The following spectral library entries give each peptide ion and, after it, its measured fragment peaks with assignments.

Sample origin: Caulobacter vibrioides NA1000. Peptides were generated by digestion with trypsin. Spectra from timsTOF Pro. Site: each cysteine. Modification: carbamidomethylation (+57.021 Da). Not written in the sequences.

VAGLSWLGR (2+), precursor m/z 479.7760
<pre>
229.138 | 4
232.138 | 5 <y2>
246.122 | 2
255.106 | 2
272.177 | 3
279.801 | 2
281.794 | 2
310.800 | 2
311.177 | 2
313.217 | 5
313.225 | 3
345.227 | 3 <y3>
369.796 | 9
371.224 | 2
371.797 | 11
383.210 | 2
385.719 | 3 <y7-H2O²⁺>
387.198 | 3
419.235 | 6
426.212 | 2
427.216 | 7
435.736 | 3
441.214 | 2
443.802 | 21
445.798 | 24
471.250 | 3
531.308 | 14 <y4>
577.285 | 2
601.309 | 4 <y5-NH3>
610.327 | 4
610.349 | 3
618.335 | 70 <y5>
621.353 | 2
731.426 | 11 <y6>
733.374 | 7
788.440 | 100 <y7>
788.466 | 2
830.419 | 6
859.479 | 36 <y8>
863.447 | 4
</pre>
Posterior probability: 99%

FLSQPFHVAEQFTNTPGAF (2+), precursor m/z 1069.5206
<pre>
226.119 | 3 <internal-QP>
256.124 | 5
272.123 | 4
294.144 | 3 <y3>
296.119 | 3
345.181 | 5
345.190 | 5
391.198 | 100 <y4>
439.188 | 4
458.241 | 8 <b4-H2O>
481.258 | 3 <internal-PFHV>
492.245 | 9 <y5>
545.300 | 3
557.242 | 5
571.323 | 4
588.278 | 6 <y6-H2O>
606.297 | 12
641.307 | 3
698.332 | 3
707.337 | 6 <y7>
854.411 | 9 <y8>
856.415 | 14
860.925 | 4
865.421 | 8 <b15-H2O²⁺>
896.421 | 3
923.457 | 3
930.447 | 5 <y17-H2O²⁺>
951.463 | 5 <b17²⁺>
986.986 | 8 <b18²⁺>
1027.491 | 6
1027.537 | 6 <b9>
1062.027 | 7
1156.588 | 13 <b10>
1285.628 | 8
1747.846 | 32 <b15>
1878.886 | 7
1954.938 | 22 <b18-H2O>
1973.963 | 27
2120.027 | 73
2139.052 | 54
</pre>
Posterior probability: 99%

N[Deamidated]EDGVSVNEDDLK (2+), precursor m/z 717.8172
<pre>
210.039 | 6
288.119 | 7
297.183 | 6
337.157 | 8
343.098 | 6
360.102 | 14 <b3>
362.106 | 7
416.189 | 7
417.127 | 29 <b4>
428.183 | 6
437.245 | 6
457.132 | 6
470.186 | 6
488.197 | 32 <a5>
488.228 | 6
490.245 | 6 <y4>
498.187 | 9 <b5-H2O>
516.201 | 21 <b5>
556.322 | 8
579.269 | 6
585.213 | 10 <b6-H2O>
604.818 | 6
619.296 | 14 <y5>
652.653 | 7
660.259 | 6
665.267 | 6
677.301 | 6
709.311 | 9 <precursor-NH3²⁺>
719.804 | 11
719.872 | 6
733.339 | 11 <y6>
734.327 | 10
734.347 | 13
753.285 | 6
795.418 | 7
832.419 | 11 <y7>
919.438 | 100 <y8>
929.433 | 6
1018.519 | 7 <y9>
1191.577 | 6
</pre>
Posterior probability: 98%